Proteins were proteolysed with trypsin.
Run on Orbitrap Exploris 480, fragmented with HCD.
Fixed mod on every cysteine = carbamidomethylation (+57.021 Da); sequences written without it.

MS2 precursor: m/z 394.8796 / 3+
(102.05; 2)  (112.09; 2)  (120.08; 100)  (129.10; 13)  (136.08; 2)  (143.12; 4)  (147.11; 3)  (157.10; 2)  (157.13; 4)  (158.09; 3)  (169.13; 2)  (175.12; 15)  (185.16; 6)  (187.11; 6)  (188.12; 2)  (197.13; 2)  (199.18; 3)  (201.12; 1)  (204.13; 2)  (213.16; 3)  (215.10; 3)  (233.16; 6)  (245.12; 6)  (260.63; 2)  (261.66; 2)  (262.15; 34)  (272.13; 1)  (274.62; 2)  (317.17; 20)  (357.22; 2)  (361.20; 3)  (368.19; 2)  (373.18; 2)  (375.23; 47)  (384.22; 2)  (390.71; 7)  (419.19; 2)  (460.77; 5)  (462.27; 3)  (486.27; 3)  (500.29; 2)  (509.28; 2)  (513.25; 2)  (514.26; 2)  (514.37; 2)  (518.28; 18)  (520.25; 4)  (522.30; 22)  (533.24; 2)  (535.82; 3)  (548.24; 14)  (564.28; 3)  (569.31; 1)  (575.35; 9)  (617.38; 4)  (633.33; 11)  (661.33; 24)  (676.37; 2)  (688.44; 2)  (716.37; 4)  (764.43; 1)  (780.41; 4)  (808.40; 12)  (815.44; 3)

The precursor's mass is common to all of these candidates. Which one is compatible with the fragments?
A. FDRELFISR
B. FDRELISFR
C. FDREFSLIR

A: FDRELFISR. Compare the matched b and y ions: 13 for A, 9 for B and 6 for C.

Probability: 99%
Peak assignments: immonium E 102.05, immonium R-NH3 112.09, immonium F 120.08, y1-NH3 158.09, y1 175.12, y3(2+) 188.12, int. IS 201.12, y2-NH3 245.12, y4(2+) 261.66, y2 262.15, b4(2+) 274.62, y3-H2O 357.22, y3 375.23, y7(2+) 460.77, y8-H2O(2+) 509.28, int. DREL 514.26, y8(2+) 518.28, a4 520.25, y4 522.30, b4 548.24, y5-H2O 617.38, a5 633.33, b5 661.33, y6 764.43, a6 780.41, b6 808.40